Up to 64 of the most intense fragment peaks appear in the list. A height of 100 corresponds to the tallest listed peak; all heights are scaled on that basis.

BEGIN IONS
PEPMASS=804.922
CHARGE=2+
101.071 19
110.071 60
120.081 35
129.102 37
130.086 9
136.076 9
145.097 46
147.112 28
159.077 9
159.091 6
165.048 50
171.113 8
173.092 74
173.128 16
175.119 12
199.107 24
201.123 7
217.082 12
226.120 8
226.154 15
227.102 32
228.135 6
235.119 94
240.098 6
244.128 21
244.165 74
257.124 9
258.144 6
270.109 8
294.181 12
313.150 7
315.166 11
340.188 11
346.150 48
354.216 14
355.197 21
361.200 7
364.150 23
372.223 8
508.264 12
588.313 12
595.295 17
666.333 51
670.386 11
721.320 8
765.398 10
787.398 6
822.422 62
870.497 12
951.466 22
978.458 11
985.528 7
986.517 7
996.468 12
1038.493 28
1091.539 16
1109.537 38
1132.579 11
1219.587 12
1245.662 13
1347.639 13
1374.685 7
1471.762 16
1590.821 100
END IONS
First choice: HPELFDSLGIQQPK (prob. 0.99)
Modifications: none; Elemental formula: C73H113N19O22; Calculated mass: 1607.8308 Da; Bond coverage: 11 of 13; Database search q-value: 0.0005
Marked peaks: immonium Q = 101.071, immonium H = 110.071, immonium F = 120.081, y1-H2O = 129.102, y1-NH3 = 130.086, y1 = 147.112, y2-H2O = 226.154, b2 = 235.119, y2 = 244.165, int SLG = 258.144, int PEL = 340.188, b3-H2O = 346.150, y3-NH3 = 355.197, y3 = 372.223, y6 = 670.386, b6-H2O = 721.320, y8 = 870.497, b9-H2O = 978.458, y9 = 985.528, b9 = 996.468, b10-H2O = 1091.539, y10 = 1132.579, y11 = 1245.662, y13 = 1471.762

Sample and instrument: The material is from Saccharomycopsis capsularis. The sample: strain: NRRL Y-17639; genotype: wild type; material: cells; medium: YPD agar; time: vegetative growth, 3 days. The proteins had been digested by trypsin. Mass spectrometer used: Q Exactive. Fragments with a clear isotope pattern were recalculated as singly charged ions.